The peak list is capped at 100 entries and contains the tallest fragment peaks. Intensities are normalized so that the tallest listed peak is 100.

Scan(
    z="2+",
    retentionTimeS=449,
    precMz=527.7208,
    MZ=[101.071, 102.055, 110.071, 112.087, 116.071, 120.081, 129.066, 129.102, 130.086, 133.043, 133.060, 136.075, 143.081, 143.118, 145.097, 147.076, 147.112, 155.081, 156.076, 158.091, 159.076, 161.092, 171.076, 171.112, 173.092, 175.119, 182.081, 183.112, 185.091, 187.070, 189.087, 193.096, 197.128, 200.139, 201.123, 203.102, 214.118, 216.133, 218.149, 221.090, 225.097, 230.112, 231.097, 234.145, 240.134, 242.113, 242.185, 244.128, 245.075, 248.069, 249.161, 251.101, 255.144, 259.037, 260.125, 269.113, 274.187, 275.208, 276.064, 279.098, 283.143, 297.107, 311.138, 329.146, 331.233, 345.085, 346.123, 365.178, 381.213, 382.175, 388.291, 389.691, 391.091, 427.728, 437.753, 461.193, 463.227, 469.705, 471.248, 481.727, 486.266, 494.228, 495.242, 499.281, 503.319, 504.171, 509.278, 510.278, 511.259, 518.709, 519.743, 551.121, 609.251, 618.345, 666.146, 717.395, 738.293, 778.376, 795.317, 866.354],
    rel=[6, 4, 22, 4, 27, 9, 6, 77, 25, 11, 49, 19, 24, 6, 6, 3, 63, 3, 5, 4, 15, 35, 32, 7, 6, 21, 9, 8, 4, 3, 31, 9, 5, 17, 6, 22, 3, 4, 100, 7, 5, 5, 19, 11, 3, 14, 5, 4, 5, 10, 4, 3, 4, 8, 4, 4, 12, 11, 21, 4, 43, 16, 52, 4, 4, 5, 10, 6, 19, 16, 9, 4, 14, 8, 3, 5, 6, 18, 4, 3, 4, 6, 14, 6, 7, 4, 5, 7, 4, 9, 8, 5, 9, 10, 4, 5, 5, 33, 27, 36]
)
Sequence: STAGEDEMSK
Reliability: 99%
PTMs: none; Precursor mass error: -1.3 ppm; Share of listed intensity explained: 30%; Bond coverage: 8 of 9; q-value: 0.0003
Ions assigned: 102.06 imm(E) | 129.10 y1-H2O | 130.09 y1-NH3 | 147.11 y1 | 161.09 a2 | 171.08 b2-H2O | 189.09 b2 | 216.13 y2-H2O | 230.11 internal TAG | 234.15 y2 | 242.11 b3-H2O | 260.13 b3 | 365.18 y3 | 494.23 y4 | 518.71 p-H2O(2+) | 609.25 y5 | 738.29 y6 | 795.32 y7 | 866.35 y8

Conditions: Taxon: Arabidopsis thaliana. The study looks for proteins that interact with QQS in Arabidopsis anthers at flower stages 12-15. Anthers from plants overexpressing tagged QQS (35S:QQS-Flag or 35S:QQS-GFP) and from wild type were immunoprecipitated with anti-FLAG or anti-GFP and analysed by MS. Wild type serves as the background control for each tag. Digest: trypsin. Mass spectrometer LTQ, fragmentation HCD.